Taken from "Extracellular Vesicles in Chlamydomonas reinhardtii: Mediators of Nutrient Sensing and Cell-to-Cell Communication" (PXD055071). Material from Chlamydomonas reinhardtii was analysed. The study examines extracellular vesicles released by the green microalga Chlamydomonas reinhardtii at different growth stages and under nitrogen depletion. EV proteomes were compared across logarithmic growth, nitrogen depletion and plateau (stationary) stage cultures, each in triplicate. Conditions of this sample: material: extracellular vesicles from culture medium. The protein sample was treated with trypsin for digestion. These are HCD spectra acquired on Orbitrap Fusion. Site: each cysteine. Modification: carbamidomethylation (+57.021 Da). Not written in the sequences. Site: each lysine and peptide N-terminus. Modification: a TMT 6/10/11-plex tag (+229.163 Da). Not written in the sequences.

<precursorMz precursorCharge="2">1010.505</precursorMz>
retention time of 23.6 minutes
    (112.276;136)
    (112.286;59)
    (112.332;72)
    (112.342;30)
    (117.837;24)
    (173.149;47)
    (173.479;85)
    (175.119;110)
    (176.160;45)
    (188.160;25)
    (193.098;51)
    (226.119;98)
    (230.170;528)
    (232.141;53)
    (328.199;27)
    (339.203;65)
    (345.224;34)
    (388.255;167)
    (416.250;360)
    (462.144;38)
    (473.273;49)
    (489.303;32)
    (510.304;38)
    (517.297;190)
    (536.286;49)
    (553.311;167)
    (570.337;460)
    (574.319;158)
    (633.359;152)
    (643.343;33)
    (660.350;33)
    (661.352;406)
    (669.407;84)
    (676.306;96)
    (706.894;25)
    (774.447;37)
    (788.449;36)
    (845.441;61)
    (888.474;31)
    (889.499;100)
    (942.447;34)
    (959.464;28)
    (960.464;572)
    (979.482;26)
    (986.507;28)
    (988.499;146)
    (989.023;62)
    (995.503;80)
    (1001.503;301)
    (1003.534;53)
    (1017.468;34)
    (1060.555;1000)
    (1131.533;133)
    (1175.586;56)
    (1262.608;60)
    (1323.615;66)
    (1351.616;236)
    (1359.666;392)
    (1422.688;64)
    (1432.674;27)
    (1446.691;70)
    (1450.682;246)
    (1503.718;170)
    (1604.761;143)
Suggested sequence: no reliable match
Neutral mass: 2018.995 Da